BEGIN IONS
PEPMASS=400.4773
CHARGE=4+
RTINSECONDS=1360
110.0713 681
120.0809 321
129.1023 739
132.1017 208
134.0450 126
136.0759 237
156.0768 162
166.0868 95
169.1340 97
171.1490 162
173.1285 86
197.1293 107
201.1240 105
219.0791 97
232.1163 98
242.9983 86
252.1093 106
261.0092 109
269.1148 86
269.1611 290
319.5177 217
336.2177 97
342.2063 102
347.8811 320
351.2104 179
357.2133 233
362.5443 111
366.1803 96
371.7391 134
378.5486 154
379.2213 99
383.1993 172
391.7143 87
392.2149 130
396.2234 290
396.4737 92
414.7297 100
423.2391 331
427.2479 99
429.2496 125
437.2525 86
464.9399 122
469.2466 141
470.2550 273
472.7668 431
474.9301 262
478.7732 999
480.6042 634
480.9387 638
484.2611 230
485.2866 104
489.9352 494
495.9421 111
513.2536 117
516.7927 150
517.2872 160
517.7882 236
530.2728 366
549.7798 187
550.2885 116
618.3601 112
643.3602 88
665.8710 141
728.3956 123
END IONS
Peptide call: REKNRGSKLFNHL
Certainty: 0.99
Could also be: none in contention
Formula: C69H115N25O19
Monoisotopic mass: 1597.8801 Da
Matched intensity: 38%
Bond coverage: 6 of 12
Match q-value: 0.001
Protein's organism: Homo sapiens
Order not fixed by the main ion series: R1-S7
Marked peaks: 132.1017 -> y1, 269.1611 -> y2, 383.1993 -> y3, 530.2728 -> y4, 643.3602 -> y5, 414.7297 -> b7^2, 478.7732 -> b8^2, 319.5177 -> b8^3, 357.2133 -> b9^3, 665.8710 -> b11^2, 489.9352 -> b12^3, 366.1803 -> y3-17, 470.2550 -> b8-17^2, 396.2234 -> prec-17^4, 110.0713 -> imm H, 120.0809 -> imm F, 396.4737 -> prec-17^4+i

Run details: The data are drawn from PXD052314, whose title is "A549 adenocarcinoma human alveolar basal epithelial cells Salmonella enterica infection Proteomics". The study covers Escherichia coli and Homo sapiens. Sample conditions: strain: A549; material: cells. Take into account that no protease digestion was applied to these peptides. Recorded with HCD fragmentation (instrument: Orbitrap Exploris 480).